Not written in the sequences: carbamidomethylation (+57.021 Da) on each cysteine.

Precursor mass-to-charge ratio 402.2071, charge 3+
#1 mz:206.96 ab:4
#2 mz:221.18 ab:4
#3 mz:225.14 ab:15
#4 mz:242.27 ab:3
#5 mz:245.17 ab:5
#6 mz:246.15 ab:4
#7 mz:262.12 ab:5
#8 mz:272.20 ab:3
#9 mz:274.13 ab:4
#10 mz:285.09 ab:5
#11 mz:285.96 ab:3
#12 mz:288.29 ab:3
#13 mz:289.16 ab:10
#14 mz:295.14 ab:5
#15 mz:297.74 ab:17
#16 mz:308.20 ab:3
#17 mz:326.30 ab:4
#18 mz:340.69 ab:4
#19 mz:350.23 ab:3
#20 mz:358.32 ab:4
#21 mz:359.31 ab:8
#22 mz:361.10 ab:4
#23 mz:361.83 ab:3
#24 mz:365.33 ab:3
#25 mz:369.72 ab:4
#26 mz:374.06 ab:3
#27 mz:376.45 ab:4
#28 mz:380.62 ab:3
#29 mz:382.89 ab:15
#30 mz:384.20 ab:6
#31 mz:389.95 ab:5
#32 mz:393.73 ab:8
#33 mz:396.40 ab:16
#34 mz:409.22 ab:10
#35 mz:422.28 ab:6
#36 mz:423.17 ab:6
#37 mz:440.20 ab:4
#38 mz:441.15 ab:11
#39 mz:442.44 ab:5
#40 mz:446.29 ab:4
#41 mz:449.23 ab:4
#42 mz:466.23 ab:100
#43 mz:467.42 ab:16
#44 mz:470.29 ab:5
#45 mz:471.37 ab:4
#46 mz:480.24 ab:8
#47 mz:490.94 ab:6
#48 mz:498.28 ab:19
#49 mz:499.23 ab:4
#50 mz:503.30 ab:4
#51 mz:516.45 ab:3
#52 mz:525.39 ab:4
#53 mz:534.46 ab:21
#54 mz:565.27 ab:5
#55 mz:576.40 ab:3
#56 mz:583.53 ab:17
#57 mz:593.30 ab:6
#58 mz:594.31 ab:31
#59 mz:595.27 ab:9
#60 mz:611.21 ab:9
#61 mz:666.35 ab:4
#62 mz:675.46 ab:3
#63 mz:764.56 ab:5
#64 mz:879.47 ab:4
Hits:
- HSTDGLKGFSR: 99%
Modified residues: none
Elemental formula: C51H81N17O17
Calculated monoisotopic mass: 1203.5996 Da
Backbone bonds with an ion: 9 of 10
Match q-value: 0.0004
Source protein: Protein disulfide-isomerase (pdi-3, G5ED07)
Stretches of unproven order: S10-R11
Assigned peaks: y4+ = 466.23 | y5+ = 594.31 | y10++ = 534.46 | b5+ = 498.28 | y5++ = 297.74 | y4+ 13C = 467.42 | p-H2O+++ = 396.40 | y7++ = 382.89 | b2+ = 225.14 | b4+ = 441.15 | y5-NH3++ or y5-H2O++ = 289.16 | y3+ = 409.22 | y5+ 13C = 595.27 | b6+ = 611.21 | b6-H2O+ = 593.30 | b4-H2O+ = 423.17 | y2+ = 262.12 | b5+ 13C = 499.23 | y4-NH3+ = 449.23 | y8+ = 879.47 | y8++ = 440.20

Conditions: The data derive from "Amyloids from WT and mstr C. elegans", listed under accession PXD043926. Source organism: Caenorhabditis elegans. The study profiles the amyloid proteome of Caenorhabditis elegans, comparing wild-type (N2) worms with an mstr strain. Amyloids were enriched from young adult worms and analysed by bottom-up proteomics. Experimental condition: strain: N2; genotype: wild type; material: whole worms; time: young adult; extract: amyloid enrichment (water-recovered, NaCl-precipitated insoluble fraction). Enzymatic digestion was performed using trypsin. Fragmentation was carried out by HCD, with Orbitrap Fusion Lumos as the instrument. Low-resolution MS/MS; allow 0.5 m/z on fragment masses.